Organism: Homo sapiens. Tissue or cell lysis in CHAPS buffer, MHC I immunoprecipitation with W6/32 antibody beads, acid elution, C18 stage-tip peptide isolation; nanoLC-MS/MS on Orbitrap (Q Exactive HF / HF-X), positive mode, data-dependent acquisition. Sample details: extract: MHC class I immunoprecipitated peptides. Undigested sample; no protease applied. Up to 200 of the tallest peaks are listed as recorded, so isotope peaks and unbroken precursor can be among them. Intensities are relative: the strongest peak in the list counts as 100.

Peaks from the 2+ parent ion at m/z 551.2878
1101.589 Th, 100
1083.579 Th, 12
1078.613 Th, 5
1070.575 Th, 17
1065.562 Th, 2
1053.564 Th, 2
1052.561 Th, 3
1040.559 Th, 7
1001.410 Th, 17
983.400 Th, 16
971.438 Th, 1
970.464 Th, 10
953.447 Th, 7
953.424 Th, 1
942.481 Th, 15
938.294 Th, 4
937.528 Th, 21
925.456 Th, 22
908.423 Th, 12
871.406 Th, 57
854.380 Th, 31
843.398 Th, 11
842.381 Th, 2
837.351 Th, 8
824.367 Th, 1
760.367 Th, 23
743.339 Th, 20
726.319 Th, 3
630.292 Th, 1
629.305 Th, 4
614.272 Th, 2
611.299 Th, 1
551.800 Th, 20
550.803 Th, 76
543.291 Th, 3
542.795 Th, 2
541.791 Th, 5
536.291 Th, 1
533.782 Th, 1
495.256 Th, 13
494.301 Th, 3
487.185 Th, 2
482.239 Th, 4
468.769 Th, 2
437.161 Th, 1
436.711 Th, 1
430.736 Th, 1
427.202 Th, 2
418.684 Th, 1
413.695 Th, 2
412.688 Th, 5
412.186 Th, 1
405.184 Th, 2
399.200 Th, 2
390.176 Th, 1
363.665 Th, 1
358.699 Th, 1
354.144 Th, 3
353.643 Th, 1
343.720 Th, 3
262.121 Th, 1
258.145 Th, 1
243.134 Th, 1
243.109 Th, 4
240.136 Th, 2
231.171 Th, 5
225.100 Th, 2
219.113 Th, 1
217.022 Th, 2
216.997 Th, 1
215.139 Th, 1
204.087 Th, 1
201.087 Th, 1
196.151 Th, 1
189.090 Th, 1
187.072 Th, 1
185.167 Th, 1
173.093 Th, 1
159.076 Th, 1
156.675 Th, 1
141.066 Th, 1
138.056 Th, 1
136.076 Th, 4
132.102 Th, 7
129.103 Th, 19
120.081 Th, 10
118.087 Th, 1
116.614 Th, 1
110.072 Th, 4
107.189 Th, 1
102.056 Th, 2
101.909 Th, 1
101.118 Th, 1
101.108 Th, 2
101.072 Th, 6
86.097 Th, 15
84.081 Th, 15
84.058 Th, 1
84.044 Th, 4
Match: KESHFNQVI - secure, 99%
Modifications: none | Calculated mass: 1100.5615 Da | Precursor mass error: -0.4 ppm | Matched intensity: 32% | Bonds covered: 6 of 8 | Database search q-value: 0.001 | Source protein: Leucine-zipper-like transcriptional regulator 1 (LZTR1, Q8N653) | Position in protein: 604-612 | Organism: Homo sapiens | Precursor neutral mass: 1100.561 Da | Stretches of unproven order: K1-E2, S3-H4
Peaks accounted for:
132.102: y1
231.171: y2
258.145: b2
482.239: b4
629.305: b5
743.339: b6
871.406: b7
970.464: b8
240.136: b2-H2O
611.299: b5-H2O
726.319: b6-NH3
363.665: b6-NH3²⁺
854.380: b7-NH3
427.202: b7-H2O²⁺
953.447: b8-NH3
101.108: a1
942.481: a8
354.144: ESH internal
390.176: FNQ internal
84.044: imm E-H2O
84.081: imm K-NH3
86.097: imm L/I
101.072: imm Q
102.056: imm E
110.072: imm H
120.081: imm F